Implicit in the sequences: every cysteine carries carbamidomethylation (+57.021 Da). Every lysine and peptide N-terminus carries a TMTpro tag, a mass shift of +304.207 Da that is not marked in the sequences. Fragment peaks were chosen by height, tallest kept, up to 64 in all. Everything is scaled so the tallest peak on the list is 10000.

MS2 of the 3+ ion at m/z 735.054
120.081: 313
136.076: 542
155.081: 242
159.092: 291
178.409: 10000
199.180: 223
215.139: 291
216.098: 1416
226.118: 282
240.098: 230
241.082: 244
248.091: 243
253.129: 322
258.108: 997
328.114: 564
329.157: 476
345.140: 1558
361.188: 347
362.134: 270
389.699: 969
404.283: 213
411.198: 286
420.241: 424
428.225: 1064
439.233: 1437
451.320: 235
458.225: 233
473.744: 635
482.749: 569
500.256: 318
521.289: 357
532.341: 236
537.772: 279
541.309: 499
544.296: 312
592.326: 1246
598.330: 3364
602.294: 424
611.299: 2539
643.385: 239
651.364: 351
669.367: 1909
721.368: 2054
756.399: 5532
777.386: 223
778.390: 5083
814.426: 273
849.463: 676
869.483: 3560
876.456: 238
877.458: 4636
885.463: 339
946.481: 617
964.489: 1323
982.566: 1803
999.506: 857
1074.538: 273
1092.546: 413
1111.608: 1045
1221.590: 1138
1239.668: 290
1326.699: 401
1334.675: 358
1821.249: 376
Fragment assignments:
- 216.10: internal SQ
- 240.10: internal QE-H2O
- 258.11: internal QE
- 329.16: y3
- 345.14: internal SQE
- 411.20: y4-NH3
- 420.24: b1
- 428.23: y4
- 458.23: internal SQEL
- 521.29: b2
- 541.31: y5
- 592.33: b3
- 598.33: y6
- 669.37: y7
- 721.37: b4
- 756.40: y8
- 778.39: b5
- 849.46: a6
- 869.48: y9
- 877.46: b6
- 946.48: b7-H2O
- 964.49: b7
- 982.57: y10
- 1074.54: b8-H2O
- 1092.55: b8
- 1111.61: y11
- 1221.59: b9
- 1239.67: y12
- 1326.70: y13
- 1334.68: b10
Top hit: DTAEGVSQELISAGLVD(-18.01)GR (85%); else something else (15%)
Modifications: dehydration on D17 | Elemental formula: C87[13C]7H156N24[15N]2O34 | Cleavages seen: 16 of 18 | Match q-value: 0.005 | From protein: Serine/threonine-protein kinase OSR1 (OXSR1, O95747) | Position in protein: 459-477 | Species: Homo sapiens | Neutral mass: 2202.140 Da

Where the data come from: Organism of origin: Homo sapiens. Enzymatic digestion was performed using trypsin. Precursors were fragmented using HCD; instrument: Orbitrap Fusion Lumos.